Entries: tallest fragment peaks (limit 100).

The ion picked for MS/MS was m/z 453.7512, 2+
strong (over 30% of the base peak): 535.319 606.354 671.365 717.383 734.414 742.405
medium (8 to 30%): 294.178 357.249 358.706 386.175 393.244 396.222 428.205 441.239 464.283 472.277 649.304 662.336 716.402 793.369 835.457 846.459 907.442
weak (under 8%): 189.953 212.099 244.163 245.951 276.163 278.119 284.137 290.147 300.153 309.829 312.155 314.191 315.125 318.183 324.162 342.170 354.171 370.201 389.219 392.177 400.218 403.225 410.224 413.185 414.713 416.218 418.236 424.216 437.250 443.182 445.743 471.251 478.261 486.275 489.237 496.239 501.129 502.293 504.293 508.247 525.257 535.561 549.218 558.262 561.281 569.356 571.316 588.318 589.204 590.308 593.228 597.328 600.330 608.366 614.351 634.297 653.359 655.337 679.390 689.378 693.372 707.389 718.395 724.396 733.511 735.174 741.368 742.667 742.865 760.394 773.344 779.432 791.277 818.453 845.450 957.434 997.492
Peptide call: ATQAAAVFK (99%)
Theoretical neutral mass: 905.4971 Da | Error: -10.2 ppm | Matched intensity: 39% | Taxon: Periconia digitata | Neutral mass: 905.488 Da | Residues the ladder does not order: none
Matched peaks:
mz,ion
294.178,y2
354.171,b4-18
393.244,y3
418.236,y8^2
464.283,y4
496.239,b6-18
535.319,y5
606.354,y6
717.383,y7-17
734.414,y7
760.394,b8
835.457,y8
Another precursor seems to contribute: YAAQDLPK/2 at m/z 453.23, with y2 244.163, y3 357.249, y5 600.330, y6 671.365, y7 742.405

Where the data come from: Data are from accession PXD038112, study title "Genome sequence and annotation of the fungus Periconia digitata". The analysed material came from Periconia digitata. Enzyme: trypsin. The data come from timsTOF Pro.